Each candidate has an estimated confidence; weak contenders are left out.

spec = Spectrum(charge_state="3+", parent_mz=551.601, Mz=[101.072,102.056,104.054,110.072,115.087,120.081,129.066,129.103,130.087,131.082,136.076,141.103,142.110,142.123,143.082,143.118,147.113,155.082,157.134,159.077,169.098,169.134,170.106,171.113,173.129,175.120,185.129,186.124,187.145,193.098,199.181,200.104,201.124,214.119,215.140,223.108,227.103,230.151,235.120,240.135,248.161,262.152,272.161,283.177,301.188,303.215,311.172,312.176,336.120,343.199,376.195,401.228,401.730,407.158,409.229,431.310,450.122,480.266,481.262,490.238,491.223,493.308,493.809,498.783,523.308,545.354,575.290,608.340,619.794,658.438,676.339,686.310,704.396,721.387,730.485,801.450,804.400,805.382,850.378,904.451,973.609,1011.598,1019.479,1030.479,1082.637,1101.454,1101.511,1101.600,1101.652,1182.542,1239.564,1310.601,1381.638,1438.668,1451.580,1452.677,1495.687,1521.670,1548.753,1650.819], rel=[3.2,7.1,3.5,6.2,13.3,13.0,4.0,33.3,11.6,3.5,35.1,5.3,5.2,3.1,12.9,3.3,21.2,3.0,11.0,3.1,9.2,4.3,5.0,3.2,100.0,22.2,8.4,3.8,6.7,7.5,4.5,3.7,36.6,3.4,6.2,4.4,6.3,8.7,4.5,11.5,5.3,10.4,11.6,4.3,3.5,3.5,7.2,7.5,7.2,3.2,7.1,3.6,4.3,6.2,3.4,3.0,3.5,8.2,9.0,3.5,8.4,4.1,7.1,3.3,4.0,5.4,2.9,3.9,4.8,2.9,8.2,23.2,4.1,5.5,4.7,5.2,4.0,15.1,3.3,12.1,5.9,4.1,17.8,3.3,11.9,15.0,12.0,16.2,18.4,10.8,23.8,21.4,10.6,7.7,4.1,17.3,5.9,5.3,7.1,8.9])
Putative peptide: SLAAAGYDVEK(+58.01)NNSR - 0.75 or anything else - 0.25
Fragment ions:
175.12  y1
262.15  y2
376.20  y3
490.24  y4
676.34  y5
805.38  y6
904.45  y7
1019.48  y8
1182.54  y9
1239.56  y10
1310.60  y11
1381.64  y12
1452.68  y13
201.12  b2
272.16  b3
343.20  b4
173.13  a2
200.10  internal AAG
214.12  internal AAA
336.12  internal GYD
407.16  internal AGYD
102.06  Imm-E
136.08  Imm-Y

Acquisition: Sample source (organism): Mus musculus. Digestion enzyme: trypsin. Instrument: Q Exactive HF. Note that fragments of known charge are reported as if singly charged.